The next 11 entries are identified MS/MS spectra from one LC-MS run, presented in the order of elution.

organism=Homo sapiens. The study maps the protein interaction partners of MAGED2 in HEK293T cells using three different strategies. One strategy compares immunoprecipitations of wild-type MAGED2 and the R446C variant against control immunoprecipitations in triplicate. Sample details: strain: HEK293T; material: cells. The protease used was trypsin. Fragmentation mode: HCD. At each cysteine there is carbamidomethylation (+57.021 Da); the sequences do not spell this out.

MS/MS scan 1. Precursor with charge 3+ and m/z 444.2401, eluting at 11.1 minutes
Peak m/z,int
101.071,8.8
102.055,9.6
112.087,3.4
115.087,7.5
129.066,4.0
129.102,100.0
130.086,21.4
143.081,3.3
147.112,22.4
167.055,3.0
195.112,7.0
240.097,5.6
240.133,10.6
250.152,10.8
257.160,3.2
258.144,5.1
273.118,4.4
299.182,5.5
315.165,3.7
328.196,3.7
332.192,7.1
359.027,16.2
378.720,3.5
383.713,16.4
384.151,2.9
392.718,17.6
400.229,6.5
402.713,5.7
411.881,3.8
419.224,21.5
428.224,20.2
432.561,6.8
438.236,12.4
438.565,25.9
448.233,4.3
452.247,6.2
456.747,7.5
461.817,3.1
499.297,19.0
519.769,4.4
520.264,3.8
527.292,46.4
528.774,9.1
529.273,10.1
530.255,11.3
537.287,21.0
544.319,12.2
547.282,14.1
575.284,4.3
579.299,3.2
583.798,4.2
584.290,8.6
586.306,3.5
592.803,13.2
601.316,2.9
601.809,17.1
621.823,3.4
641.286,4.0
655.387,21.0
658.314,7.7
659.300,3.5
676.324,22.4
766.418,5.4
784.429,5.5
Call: AAREVKEQSGQK - firm, 99%
Intensity explained: 80%
Neutral mass: 1329.698 Da
Marked peaks: 147.112 is y1+; 332.192 is y3+; 419.224 is y4+; 547.282 is y5+; 676.324 is y6+; 402.713 is y7++; 452.247 is y8++; 143.081 is b2+; 299.182 is b3+; 428.224 is b4+; 527.292 is b5+; 655.387 is b6+; 328.196 is b6++; 784.429 is b7+; 392.718 is b7++; 456.747 is b8++; 528.774 is b10++; 592.803 is b11++; 129.102 is y1-H2O+; 130.086 is y1-NH3+; 257.160 is y2-H2O+; 258.144 is y2-NH3+; 315.165 is y3-NH3+; 529.273 is y5-H2O+; 530.255 is y5-NH3+; 658.314 is y6-H2O+; 659.300 is y6-NH3+; 586.306 is y10-NH3++; 621.823 is y11-NH3++; 766.418 is b7-H2O+; 383.713 is b7-H2O++; 448.233 is b8-NH3++; 519.769 is b10-H2O++; 520.264 is b10-NH3++; 583.798 is b11-H2O++; 584.290 is b11-NH3++; 115.087 is a2+; 400.229 is a4+; 499.297 is a5+; 438.236 is precursor-H2O+++; 438.565 is precursor-NH3+++; 273.118 is internal QSG; 101.071 is Imm-Q; 102.055 is Imm-E; 112.087 is Imm-R-NH3

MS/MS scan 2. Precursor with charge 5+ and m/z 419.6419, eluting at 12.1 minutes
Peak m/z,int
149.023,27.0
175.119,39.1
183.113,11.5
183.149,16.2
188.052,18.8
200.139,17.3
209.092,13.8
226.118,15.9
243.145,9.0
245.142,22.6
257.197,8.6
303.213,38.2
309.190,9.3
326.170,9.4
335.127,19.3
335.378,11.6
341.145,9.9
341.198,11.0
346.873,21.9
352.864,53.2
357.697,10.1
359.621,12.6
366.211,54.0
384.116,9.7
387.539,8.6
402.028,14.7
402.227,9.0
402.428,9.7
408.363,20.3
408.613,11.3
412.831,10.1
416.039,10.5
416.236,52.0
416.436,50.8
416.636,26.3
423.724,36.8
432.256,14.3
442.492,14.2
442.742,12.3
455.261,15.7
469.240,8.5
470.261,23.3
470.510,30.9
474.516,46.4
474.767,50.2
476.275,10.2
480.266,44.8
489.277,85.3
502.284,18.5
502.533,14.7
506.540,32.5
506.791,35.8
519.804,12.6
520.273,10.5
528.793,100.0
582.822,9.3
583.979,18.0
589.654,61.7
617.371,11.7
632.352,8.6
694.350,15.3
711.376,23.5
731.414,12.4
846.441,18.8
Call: AKKPNEKNKPLDNKGEKR - firm, 99%
Intensity explained: 62%
Neutral mass: 2093.173 Da
Marked peaks: 175.119 is y1+; 303.213 is y2+; 432.256 is y3+; 489.277 is y4+; 245.142 is y4++; 617.371 is y5+; 309.190 is y5++; 731.414 is y6+; 366.211 is y6++; 846.441 is y7+; 423.724 is y7++; 480.266 is y8++; 528.793 is y9++; 352.864 is y9+++; 476.275 is y12+++; 589.654 is y15+++; 632.352 is y16+++; 200.139 is b2+; 519.804 is b9++; 346.873 is b9+++; 455.261 is b12+++; 357.697 is y6-NH3++; 183.113 is b2-NH3+; 416.039 is precursor-H2O^5; 416.236 is precursor-NH3^5; 243.145 is internal KN; 257.197 is internal KK; 326.170 is internal PLD; 341.145 is internal PNE; 469.240 is internal KPNE; 711.376 is internal PNEKNK; 416.436 is precursor-NH3^5 isotope; 416.636 is precursor-NH3^5 2nd isotope

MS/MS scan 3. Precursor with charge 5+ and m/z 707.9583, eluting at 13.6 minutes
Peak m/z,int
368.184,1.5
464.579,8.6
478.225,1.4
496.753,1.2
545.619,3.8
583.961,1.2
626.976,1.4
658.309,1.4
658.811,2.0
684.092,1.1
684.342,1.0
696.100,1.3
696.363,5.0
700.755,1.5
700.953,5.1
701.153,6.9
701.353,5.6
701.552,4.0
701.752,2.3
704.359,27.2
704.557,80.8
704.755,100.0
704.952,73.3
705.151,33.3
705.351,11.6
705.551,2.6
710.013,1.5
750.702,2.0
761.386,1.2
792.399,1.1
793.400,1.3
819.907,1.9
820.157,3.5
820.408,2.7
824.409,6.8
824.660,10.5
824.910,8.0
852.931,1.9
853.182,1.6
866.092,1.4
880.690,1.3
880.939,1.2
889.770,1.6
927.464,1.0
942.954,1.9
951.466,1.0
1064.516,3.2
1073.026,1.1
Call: QIEQEKLASMKKQDEDKDKRDKEEKESSR - good, 90%
Intensity explained: 80%
Neutral mass: 3534.755 Da
Marked peaks: 478.225 is y4+; 368.184 is y6++; 496.753 is y8++; 696.363 is y11++; 464.579 is y11+++; 545.619 is y13+++; 583.961 is y14+++; 626.976 is y15+++; 750.702 is y18+++; 793.400 is y19+++; 866.092 is y21+++; 889.770 is y22+++; 927.464 is y23+++; 951.466 is b16++; 1073.026 is b18++; 942.954 is b16-NH3++; 1064.516 is b18-NH3++; 704.359 is precursor-H2O^5; 704.557 is precursor-NH3^5; 704.755 is precursor-NH3^5 isotope; 704.952 is precursor-NH3^5 2nd isotope; 705.151 is precursor-NH3^5 3rd isotope

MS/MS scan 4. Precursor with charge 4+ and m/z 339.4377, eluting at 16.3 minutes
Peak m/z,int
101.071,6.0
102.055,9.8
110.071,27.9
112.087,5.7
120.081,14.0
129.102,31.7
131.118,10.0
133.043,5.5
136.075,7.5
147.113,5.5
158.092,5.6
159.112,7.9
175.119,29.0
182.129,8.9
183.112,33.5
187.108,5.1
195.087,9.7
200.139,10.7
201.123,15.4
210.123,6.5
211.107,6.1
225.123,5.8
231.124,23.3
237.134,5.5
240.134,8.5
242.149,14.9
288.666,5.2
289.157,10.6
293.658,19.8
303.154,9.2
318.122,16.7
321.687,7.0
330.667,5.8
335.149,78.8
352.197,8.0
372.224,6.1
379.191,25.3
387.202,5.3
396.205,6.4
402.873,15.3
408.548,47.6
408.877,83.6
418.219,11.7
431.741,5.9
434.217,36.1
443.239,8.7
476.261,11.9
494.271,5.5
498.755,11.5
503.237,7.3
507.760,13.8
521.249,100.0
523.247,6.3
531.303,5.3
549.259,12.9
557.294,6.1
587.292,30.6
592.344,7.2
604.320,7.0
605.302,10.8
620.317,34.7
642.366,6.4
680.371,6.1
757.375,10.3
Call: IQVEKHVSVCR - firm, 99%
Intensity explained: 47%
Neutral mass: 1353.722 Da
Marked peaks: 175.119 is y1+; 335.149 is y2+; 434.217 is y3+; 521.249 is y4+; 620.317 is y5+; 757.375 is y6+; 379.191 is y6++; 443.239 is y7++; 507.760 is y8++; 557.294 is y9++; 242.149 is b2+; 158.092 is y1-NH3+; 318.122 is y2-NH3+; 503.237 is y4-H2O+; 498.755 is y8-H2O++; 225.123 is b2-NH3+; 159.112 is internal VS-CO; 187.108 is internal VS; 237.134 is internal HV; 494.271 is internal VEKH; 101.071 is Imm-Q; 102.055 is Imm-E; 110.071 is Imm-H; 112.087 is Imm-R-NH3; 133.043 is Imm-C(cam)

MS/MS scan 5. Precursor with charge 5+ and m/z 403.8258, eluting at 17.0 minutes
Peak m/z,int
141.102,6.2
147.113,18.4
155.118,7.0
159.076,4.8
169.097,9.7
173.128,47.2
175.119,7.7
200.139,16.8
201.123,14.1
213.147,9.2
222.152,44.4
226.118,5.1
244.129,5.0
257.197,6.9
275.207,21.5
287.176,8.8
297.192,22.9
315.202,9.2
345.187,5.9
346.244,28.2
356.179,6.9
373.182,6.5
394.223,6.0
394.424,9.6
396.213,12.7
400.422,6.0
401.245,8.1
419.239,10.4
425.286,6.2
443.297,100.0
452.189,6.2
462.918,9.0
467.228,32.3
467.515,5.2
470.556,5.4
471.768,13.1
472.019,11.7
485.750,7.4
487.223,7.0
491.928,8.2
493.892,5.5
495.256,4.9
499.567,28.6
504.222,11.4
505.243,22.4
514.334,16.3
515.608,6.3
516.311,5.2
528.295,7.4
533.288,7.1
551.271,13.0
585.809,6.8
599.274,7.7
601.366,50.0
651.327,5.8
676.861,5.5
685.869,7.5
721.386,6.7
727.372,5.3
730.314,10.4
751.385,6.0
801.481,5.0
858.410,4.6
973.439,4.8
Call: MDRTPEKDKISLSAPAKK - firm, 99%
Intensity explained: 61%
Neutral mass: 2014.093 Da
Marked peaks: 147.113 is y1+; 275.207 is y2+; 346.244 is y3+; 443.297 is y4+; 222.152 is y4++; 514.334 is y5+; 601.366 is y6+; 801.481 is y8+; 401.245 is y8++; 504.222 is b4+; 730.314 is b6+; 858.410 is b7+; 973.439 is b8+; 487.223 is b8++; 551.271 is b9++; 651.327 is b11++; 751.385 is b13++; 257.197 is y2-H2O+; 425.286 is y4-H2O+; 400.422 is precursor-NH3^5; 141.102 is internal AP-CO; 159.076 is internal SA; 169.097 is internal AP; 173.128 is internal IS-CO; 200.139 is internal AK; 201.123 is internal IS; 244.129 is internal KD; 297.192 is internal PAK; 373.182 is internal DRT

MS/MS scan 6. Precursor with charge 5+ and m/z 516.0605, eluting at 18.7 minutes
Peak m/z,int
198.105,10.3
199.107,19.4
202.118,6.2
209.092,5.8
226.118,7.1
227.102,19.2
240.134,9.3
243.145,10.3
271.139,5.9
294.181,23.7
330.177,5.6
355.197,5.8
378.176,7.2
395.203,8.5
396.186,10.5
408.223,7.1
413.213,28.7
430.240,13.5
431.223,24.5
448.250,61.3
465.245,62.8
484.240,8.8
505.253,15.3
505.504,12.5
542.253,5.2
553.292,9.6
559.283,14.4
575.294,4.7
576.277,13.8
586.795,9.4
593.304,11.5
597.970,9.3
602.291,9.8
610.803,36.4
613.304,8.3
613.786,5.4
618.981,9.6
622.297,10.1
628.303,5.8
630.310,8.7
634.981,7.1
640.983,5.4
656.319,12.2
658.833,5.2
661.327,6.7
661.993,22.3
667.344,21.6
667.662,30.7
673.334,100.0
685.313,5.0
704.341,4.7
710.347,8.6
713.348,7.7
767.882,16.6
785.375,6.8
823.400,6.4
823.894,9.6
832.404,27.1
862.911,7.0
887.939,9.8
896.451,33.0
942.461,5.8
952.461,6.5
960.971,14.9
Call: KNSTQPEKESNLDRLNEQGNFK - firm, 99%
Intensity explained: 71%
Neutral mass: 2575.266 Da
Marked peaks: 294.181 is y2+; 408.223 is y3+; 465.245 is y4+; 593.304 is y5+; 553.292 is y9++; 610.803 is y10++; 667.344 is y11++; 767.882 is y13++; 832.404 is y14++; 896.451 is y15++; 597.970 is y15+++; 960.971 is y16++; 640.983 is y16+++; 673.334 is y17+++; 243.145 is b2+; 330.177 is b3+; 431.223 is b4+; 559.283 is b5+; 785.375 is b7+; 622.297 is b11++; 618.981 is b16+++; 661.993 is b17+++; 576.277 is y5-NH3+; 704.341 is y6-H2O+; 602.291 is y10-NH3++; 658.833 is y11-NH3++; 823.400 is y14-H2O++; 823.894 is y14-NH3++; 887.939 is y15-NH3++; 952.461 is y16-NH3++; 226.118 is b2-NH3+; 413.213 is b4-H2O+; 542.253 is b5-NH3+; 271.139 is b5-H2O++; 613.786 is b11-NH3++; 199.107 is internal PE-CO; 209.092 is internal PE-H2O; 227.102 is internal PE; 355.197 is internal PEK; 484.240 is internal PEKE; 685.313 is internal PEKESN

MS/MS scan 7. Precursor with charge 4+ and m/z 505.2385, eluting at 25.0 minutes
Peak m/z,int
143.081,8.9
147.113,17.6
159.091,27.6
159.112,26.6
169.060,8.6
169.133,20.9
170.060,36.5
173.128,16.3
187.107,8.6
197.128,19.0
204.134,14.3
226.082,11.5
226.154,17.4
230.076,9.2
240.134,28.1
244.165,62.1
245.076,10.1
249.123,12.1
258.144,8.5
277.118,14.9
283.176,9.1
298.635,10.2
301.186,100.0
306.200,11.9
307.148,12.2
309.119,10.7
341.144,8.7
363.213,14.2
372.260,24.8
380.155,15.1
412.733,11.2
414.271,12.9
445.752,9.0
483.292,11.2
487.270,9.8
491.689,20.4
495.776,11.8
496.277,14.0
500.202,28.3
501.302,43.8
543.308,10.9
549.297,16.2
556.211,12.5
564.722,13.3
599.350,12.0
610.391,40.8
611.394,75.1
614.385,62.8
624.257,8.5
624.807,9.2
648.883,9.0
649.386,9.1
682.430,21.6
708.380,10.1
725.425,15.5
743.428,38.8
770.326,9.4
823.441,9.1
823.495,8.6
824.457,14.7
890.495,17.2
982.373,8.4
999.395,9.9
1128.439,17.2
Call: WM[Oxidation]HGLENDEFEIEKPK - firm, 99%
Intensity explained: 39%
Neutral mass: 2016.925 Da
Marked peaks: 147.113 is y1+; 244.165 is y2+; 372.260 is y3+; 501.302 is y4+; 614.385 is y5+; 743.428 is y6+; 890.495 is y7+; 445.752 is y7++; 624.807 is y10++; 770.326 is b6+; 999.395 is b8+; 500.202 is b8++; 1128.439 is b9+; 564.722 is b9++; 226.154 is y2-H2O+; 483.292 is y4-H2O+; 363.213 is y6-H2O++; 982.373 is b8-NH3+; 491.689 is b8-NH3++; 556.211 is b9-NH3++; 159.091 is Imm-W

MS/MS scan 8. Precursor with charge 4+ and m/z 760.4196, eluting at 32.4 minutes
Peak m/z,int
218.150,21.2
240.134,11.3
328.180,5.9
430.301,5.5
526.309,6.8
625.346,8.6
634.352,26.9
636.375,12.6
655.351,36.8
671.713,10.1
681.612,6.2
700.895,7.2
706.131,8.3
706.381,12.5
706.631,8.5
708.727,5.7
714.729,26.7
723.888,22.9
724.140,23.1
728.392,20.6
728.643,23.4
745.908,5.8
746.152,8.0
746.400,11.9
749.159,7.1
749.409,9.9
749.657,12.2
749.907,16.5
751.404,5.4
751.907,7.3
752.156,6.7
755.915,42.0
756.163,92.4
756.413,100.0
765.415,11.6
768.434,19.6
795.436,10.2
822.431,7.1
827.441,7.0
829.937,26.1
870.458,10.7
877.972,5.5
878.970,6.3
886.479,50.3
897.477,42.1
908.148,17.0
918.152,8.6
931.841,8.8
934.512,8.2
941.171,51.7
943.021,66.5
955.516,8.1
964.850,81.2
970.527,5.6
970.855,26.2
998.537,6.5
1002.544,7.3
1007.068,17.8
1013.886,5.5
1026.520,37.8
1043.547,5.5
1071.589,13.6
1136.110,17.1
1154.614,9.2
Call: IRQQEIEEKLIEEETARRVEELVAK - firm, 99%
Intensity explained: 74%
Neutral mass: 3037.649 Da
Marked peaks: 218.150 is y2+; 430.301 is y4+; 636.375 is y11++; 700.895 is y12++; 765.415 is y13++; 829.937 is y14++; 886.479 is y15++; 943.021 is y16++; 1007.068 is y17++; 671.713 is y17+++; 1071.589 is y18++; 714.729 is y18+++; 1136.110 is y19++; 795.436 is y20+++; 526.309 is b4+; 655.351 is b5+; 328.180 is b5++; 768.434 is b6+; 897.477 is b7+; 1026.520 is b8+; 1154.614 is b9+; 634.352 is b10++; 751.404 is b18+++; 827.441 is b20+++; 870.458 is b21+++; 908.148 is b22+++; 941.171 is b23+++; 964.850 is b24+++; 756.413 is y13-H2O++; 877.972 is y15-NH3++; 934.512 is y16-NH3++; 625.346 is b10-H2O++; 755.915 is precursor-H2O++++; 756.163 is precursor-NH3++++

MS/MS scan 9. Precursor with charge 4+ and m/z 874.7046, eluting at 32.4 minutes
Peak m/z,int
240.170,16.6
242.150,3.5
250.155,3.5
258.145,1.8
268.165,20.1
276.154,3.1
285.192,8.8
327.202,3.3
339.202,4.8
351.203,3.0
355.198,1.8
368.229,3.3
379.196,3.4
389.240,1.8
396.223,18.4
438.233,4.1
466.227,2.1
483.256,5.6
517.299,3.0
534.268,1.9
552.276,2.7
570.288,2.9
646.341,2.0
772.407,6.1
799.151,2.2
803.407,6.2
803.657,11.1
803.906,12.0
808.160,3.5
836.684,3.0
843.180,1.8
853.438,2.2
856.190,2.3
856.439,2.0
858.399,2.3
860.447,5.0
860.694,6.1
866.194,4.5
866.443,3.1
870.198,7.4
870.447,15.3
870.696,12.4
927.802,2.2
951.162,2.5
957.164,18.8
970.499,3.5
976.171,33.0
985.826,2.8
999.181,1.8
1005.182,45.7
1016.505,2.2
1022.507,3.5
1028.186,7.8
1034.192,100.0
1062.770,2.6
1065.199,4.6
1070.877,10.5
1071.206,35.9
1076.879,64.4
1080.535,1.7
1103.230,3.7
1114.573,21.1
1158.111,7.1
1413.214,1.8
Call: GPIQSSGPTIQDYLNRPRPTWEEVKEQLEK - good, 90%
Intensity explained: 73%
Neutral mass: 3494.789 Da
Marked peaks: 276.154 is y2+; 389.240 is y3+; 517.299 is y4+; 646.341 is y5+; 1158.111 is y18++; 772.407 is y18+++; 853.438 is y20+++; 957.164 is y23+++; 976.171 is y24+++; 1005.182 is y25+++; 1034.192 is y26+++; 1076.879 is y27+++; 1114.573 is y28+++; 860.447 is y29++++; 268.165 is b3+; 396.223 is b4+; 483.256 is b5+; 570.288 is b6+; 258.145 is y2-H2O+; 250.155 is b3-H2O+; 379.196 is b4-NH3+; 466.227 is b5-NH3+; 552.276 is b6-H2O+; 240.170 is a3+; 368.229 is a4+; 870.198 is precursor-H2O++++; 870.447 is precursor-NH3++++; 242.150 is internal IQ; 339.202 is internal PIQ; 860.694 is y29++++ isotope; 870.696 is precursor-NH3++++ isotope

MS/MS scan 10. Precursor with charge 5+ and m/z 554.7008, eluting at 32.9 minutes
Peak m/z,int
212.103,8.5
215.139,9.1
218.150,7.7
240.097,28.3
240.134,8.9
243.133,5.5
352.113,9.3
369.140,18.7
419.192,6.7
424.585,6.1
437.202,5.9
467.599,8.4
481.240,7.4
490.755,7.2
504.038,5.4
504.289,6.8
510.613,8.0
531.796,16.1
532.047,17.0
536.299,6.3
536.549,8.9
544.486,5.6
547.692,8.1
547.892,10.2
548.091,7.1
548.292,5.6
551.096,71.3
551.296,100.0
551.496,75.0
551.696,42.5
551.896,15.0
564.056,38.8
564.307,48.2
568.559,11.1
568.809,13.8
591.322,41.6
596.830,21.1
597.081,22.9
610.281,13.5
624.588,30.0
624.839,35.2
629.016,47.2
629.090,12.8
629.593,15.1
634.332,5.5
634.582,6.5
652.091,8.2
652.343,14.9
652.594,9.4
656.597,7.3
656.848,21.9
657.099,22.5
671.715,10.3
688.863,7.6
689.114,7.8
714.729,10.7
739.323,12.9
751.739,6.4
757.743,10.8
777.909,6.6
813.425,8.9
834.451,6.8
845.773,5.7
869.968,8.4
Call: QQEIEEKLIEEETARRVEELVAK - good, 90%
Intensity explained: 49%
Neutral mass: 2768.468 Da
Marked peaks: 218.150 is y2+; 424.585 is y11+++; 467.599 is y12+++; 510.613 is y13+++; 591.322 is y15+++; 629.016 is y16+++; 671.715 is y17+++; 714.729 is y18+++; 757.743 is y19+++; 240.097 is b2-NH3+; 369.140 is b3-NH3+; 481.240 is b4-H2O+; 610.281 is b5-H2O+; 739.323 is b6-H2O+; 490.755 is b8-H2O++; 551.096 is precursor-H2O^5; 551.296 is precursor-NH3^5; 551.496 is precursor-NH3^5 isotope; 551.696 is precursor-NH3^5 2nd isotope; 551.896 is precursor-NH3^5 3rd isotope

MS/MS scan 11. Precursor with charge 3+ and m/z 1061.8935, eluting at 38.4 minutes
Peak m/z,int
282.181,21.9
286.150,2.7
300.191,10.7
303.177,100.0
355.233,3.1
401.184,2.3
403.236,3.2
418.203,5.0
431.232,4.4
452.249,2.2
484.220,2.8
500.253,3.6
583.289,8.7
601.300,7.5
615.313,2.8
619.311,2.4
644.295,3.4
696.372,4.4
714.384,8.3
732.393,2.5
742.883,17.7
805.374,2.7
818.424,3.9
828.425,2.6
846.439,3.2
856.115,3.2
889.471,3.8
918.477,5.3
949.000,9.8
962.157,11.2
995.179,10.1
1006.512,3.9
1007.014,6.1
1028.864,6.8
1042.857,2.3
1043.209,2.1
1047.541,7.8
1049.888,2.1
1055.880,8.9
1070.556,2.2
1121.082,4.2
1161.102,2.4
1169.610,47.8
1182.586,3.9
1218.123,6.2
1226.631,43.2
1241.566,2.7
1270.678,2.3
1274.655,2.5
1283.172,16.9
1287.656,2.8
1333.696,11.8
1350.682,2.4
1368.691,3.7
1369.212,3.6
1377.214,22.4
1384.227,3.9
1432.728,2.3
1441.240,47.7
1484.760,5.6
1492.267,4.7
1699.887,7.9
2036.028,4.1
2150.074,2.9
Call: VTVMSTINPTKDLLADLIGCQRLPEDQR - firm, 99%
Intensity explained: 85%
Neutral mass: 3182.659 Da
Marked peaks: 303.177 is y2+; 418.203 is y3+; 644.295 is y5+; 1484.760 is y12+; 742.883 is y12++; 949.000 is y16++; 1006.512 is y17++; 1070.556 is y18++; 1121.082 is y19++; 1169.610 is y20++; 1226.631 is y21++; 1283.172 is y22++; 1333.696 is y23++; 1377.214 is y24++; 962.157 is y25+++; 1492.267 is y26++; 995.179 is y26+++; 1028.864 is y27+++; 300.191 is b3+; 431.232 is b4+; 619.311 is b6+; 732.393 is b7+; 846.439 is b8+; 1287.656 is b12+; 1699.887 is b16+; 1270.678 is b23++; 1441.240 is b26++; 286.150 is y2-NH3+; 1241.566 is y10-NH3+; 1161.102 is y20-NH3++; 1218.123 is y21-NH3++; 1274.655 is y22-NH3++; 1368.691 is y24-NH3++; 282.181 is b3-H2O+; 500.253 is b5-H2O+; 714.384 is b7-H2O+; 828.425 is b8-H2O+; 1432.728 is b26-NH3++; 403.236 is a4+; 1055.880 is precursor-H2O+++; 1007.014 is y17++ isotope